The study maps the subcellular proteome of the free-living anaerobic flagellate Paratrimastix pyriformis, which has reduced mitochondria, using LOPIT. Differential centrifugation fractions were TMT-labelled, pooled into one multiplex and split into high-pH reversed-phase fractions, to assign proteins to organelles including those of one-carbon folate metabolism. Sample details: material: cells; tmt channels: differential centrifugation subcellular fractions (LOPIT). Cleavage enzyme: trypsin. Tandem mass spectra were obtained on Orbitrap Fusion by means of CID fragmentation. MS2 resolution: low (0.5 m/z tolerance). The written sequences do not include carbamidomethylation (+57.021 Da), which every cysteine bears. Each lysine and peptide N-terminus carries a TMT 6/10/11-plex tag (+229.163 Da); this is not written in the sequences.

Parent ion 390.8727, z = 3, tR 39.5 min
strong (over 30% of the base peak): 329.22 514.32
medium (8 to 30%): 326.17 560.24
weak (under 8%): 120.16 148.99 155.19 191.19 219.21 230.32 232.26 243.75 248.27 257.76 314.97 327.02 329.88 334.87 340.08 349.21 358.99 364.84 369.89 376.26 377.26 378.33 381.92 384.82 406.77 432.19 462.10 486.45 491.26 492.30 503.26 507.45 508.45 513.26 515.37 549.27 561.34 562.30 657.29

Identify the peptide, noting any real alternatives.
FHPGACPR (confidence 95%)

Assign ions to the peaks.
326.17 [b4-H2O++ or b4-NH3++]; 329.22 [y6++]; 334.87 [b4++]; 377.26 [b1]; 378.33 [b1 iso1]; 432.19 [y3]; 503.26 [y4]; 514.32 [b2]; 515.37 [b2 iso1]; 560.24 [y5]; 561.34 [y5 iso1]; 657.29 [y6]

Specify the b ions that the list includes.
b1, b2 and b4.